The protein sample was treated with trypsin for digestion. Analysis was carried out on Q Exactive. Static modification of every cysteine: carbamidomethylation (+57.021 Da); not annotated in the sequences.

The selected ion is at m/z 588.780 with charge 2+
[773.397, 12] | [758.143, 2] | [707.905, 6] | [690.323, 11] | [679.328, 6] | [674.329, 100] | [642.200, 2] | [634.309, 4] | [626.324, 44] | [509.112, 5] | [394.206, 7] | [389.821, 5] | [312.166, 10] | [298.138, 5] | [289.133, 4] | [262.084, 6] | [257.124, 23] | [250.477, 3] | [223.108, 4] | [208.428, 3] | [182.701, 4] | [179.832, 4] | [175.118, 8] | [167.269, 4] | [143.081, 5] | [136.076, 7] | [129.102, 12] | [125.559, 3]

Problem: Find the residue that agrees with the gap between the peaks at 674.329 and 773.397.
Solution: The observed gap, 99.068, agrees with the residue mass of valine (V), 99.068.

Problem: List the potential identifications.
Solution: AANM[Oxidation]VPAEAMR [99%]

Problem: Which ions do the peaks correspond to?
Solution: y(6) 674.329 | b(3) 257.124 | y(7) 773.397 | y(1) 175.118 | int. NM[Oxidation] 262.084 | b(2) 143.081 | int. PAE 298.138 | y(2)-NH3 289.133

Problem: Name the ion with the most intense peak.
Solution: The peak at m/z 674.329 is y(6): the last 6 residues (PAEAMR), charge 1+.